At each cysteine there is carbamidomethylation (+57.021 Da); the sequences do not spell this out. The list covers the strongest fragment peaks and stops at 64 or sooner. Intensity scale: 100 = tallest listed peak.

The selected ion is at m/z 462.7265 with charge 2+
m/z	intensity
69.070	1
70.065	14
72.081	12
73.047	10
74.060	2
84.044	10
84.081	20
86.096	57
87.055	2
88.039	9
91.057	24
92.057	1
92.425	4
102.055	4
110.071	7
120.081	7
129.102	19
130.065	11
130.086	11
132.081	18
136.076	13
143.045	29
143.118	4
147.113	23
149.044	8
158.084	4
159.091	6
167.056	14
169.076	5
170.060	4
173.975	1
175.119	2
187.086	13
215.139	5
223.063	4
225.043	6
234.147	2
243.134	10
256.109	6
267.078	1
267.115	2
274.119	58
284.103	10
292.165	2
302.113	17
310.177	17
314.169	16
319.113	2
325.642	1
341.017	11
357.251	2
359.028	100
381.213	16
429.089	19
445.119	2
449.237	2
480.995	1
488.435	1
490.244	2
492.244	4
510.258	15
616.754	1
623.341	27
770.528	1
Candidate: DWLEAYK (0.99)
Molecular formula: C44H61N9O13 | Precursor error: -0.5 ppm | Bonds covered: 5 of 6 | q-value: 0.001 | Protein match: Ribosomal protein L11 methyltransferase (prmA, O07678) | Protein positions: 129-135 | Taxon: Helicobacter pylori | Residues whose order the peaks leave open: D1-W2
Annotation:
* 84.04 = immonium E-H2O
* 84.08 = immonium K-NH3
* 86.10 = immonium L/I
* 88.04 = a1
* 102.06 = immonium E
* 129.10 = y1-H2O
* 130.09 = y1-NH3
* 136.08 = immonium Y
* 147.11 = y1
* 159.09 = immonium W
* 274.12 = a2
* 284.10 = b2-H2O
* 292.17 = y2-H2O
* 302.11 = b2
* 310.18 = y2
* 314.17 = int. LEA
* 381.21 = y3
* 492.24 = y4-H2O
* 510.26 = y4
* 623.34 = y5

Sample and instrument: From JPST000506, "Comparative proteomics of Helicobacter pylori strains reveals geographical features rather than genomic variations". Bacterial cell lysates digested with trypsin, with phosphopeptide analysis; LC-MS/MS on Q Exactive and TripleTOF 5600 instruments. Sample details: organism: Helicobacter pylori. For digestion, trypsin was used.